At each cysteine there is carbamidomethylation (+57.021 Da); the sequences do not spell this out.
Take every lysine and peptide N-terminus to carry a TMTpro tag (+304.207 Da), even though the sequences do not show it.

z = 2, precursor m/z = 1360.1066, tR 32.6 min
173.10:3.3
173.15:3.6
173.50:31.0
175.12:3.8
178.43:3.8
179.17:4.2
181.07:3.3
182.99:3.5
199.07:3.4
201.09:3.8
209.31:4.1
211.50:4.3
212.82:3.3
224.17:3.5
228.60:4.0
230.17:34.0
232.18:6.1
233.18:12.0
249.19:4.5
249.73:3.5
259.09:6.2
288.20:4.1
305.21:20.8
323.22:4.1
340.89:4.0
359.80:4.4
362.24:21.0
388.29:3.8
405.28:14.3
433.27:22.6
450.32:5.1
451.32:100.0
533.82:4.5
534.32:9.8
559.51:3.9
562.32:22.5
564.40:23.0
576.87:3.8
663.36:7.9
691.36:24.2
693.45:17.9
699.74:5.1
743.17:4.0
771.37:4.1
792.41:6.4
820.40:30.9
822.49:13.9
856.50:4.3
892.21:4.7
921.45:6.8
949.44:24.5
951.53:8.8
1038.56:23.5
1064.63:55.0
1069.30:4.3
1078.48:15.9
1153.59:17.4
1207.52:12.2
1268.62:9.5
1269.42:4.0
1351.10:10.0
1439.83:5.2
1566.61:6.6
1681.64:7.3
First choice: GAEEEEEEEDDDSEEEIK
Reliability: very high
Modifications: only the fixed ones | Elemental formula: C98[13C]14H173N21[15N]4O52 | Monoisotopic mass: 2718.2012 Da | Precursor mass error: -1.0 ppm | Intensity explained: 65% | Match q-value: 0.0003 | Order taken from the database: E9-D10
What each peak is:
| m/z | ion |
|---|---|
| 451.32 | y1 |
| 820.40 | b5 |
| 949.44 | b6 |
| 691.36 | b4 |
| 1038.56 | y6 |
| 564.40 | y2 |
| 433.27 | b2 |
| 562.32 | b3 |
| 362.24 | b1 |
| 305.21 | intact tag |
| 693.45 | y3 |
| 1153.59 | y7 |
| 1078.48 | b7 |
| 405.28 | a2 |
| 822.49 | y4 |
| 1207.52 | b8 |
| 1351.10 | parent-H2O^2+ |
| 534.32 | a3 |
| 1268.62 | y8 |
| 951.53 | y5 |
| 663.36 | a4 |
| 1681.64 | b12 |
| 921.45 | a6 |
| 1566.61 | b11 |
| 792.41 | a5 |
| 259.09 | int. EE |
| 201.09 | int. AE |

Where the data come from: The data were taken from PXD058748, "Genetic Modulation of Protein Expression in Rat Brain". The sample analysed here came from Rattus norvegicus. Conditions of this sample: material: whole brain. Peptides were produced with trypsin as the protease. These are HCD spectra acquired on Orbitrap Fusion.